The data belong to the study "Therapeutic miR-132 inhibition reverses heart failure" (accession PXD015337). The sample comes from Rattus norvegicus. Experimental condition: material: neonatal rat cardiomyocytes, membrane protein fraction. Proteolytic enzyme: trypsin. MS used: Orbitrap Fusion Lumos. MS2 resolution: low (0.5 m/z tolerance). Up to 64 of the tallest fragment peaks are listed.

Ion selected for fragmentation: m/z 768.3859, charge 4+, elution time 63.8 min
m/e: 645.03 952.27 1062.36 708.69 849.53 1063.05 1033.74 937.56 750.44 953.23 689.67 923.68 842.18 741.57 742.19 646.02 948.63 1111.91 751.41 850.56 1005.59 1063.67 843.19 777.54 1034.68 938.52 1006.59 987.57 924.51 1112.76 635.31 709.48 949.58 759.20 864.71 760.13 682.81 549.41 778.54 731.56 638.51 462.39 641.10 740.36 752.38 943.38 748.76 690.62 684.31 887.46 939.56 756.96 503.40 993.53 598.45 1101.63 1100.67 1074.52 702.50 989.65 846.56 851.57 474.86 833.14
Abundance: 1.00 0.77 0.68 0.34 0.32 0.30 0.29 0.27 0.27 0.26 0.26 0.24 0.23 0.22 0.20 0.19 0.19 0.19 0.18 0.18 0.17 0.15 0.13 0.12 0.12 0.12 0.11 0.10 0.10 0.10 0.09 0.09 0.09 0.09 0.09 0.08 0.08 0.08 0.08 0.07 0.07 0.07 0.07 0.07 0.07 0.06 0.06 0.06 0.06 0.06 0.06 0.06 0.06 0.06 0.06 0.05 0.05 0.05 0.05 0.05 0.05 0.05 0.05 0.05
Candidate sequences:
* DLDHGVLVVGYGYEGTDSNKDKYWLVK [0.99]
Chemical formula: C140H208N34O44 | Mass error: +2.0 ppm | Intensity explained: 45% | Cleavages seen: 9 of 26 | Protein: Procathepsin L (Ctsl, P07154) | Organism: Rattus norvegicus | Measured neutral mass: 3069.514 Da
Peak labels:
474.86 → b9^2
503.40 → b10^2
635.31 → y16^3
641.10 → y10^2
708.69 → y18^3
750.44 → b7
777.54 → y13^2
842.18 → y14^2
849.53 → b8
850.56 → b8 isotope
923.68 → y15^2
948.63 → b9
949.58 → b9 isotope
952.27 → y16^2
987.57 → b10-18 or b19-18^2
1005.59 → b10
1006.59 → b10 isotope
1033.74 → y17^2
1062.36 → y18^2
1111.91 → y19^2